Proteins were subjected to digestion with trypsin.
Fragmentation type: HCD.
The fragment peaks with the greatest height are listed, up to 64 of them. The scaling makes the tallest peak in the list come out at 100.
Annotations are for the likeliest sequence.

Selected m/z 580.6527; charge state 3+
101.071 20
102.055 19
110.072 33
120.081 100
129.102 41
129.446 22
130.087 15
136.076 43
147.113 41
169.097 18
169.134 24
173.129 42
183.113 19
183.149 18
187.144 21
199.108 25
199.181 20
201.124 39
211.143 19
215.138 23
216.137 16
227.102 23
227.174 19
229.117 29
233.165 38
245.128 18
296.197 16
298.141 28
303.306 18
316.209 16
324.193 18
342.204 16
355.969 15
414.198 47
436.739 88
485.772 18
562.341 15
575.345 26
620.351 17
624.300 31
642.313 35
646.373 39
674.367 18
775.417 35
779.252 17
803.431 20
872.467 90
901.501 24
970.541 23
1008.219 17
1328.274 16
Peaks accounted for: y1 +K at 147.113 | y5 at 575.345 | y6 +A at 646.373 | y7 +E at 775.417 | y8 +P at 872.467 | y8^2 at 436.739 | b2 +EV at 229.117 | b3 +I at 342.204 | b6 +AND at 642.313 | y1-H2O at 129.102 | y1-NH3 at 130.087 | b3-H2O at 324.193 | b6-H2O at 624.300 | a1 at 102.055 | a2 at 201.124 | int PEA at 298.141 | int IAND at 414.198
Best hit: EVIANDLLPEAVESIK - very high, 99%
Modifications: none; Elemental formula: C77H130N18O27; Monoisotopic mass: 1738.9353 Da; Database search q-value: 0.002; Observed mass: 1738.936 Da; Stretches of unproven order: E1-V2, A4-D6, V12-I15